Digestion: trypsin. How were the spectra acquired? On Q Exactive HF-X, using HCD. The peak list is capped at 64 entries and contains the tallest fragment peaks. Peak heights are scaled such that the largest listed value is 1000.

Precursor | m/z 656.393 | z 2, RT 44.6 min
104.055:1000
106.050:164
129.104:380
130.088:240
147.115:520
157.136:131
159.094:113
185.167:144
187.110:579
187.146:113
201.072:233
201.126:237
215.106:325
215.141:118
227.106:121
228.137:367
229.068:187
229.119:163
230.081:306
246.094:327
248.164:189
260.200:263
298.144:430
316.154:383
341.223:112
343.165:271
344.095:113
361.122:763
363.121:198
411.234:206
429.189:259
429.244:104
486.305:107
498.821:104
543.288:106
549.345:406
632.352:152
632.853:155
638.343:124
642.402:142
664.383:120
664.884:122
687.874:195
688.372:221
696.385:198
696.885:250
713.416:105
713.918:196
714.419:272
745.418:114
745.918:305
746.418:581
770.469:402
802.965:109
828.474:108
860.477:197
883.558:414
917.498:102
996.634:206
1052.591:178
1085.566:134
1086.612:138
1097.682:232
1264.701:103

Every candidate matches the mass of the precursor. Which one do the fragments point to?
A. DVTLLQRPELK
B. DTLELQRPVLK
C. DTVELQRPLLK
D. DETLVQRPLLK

DVTLLQRPELK, choice A.

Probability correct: 99%
Annotation:
187.110  a2
147.115  y1
298.144  b3-18
549.345  y9^2
770.469  y6
316.154  b3
129.104  y1-18
215.106  b2
260.200  y2
130.088  y1-17
1097.682  y9
996.634  y8
411.234  b4-18
1052.591  b9
642.402  y5
498.821  y8^2
429.244  b4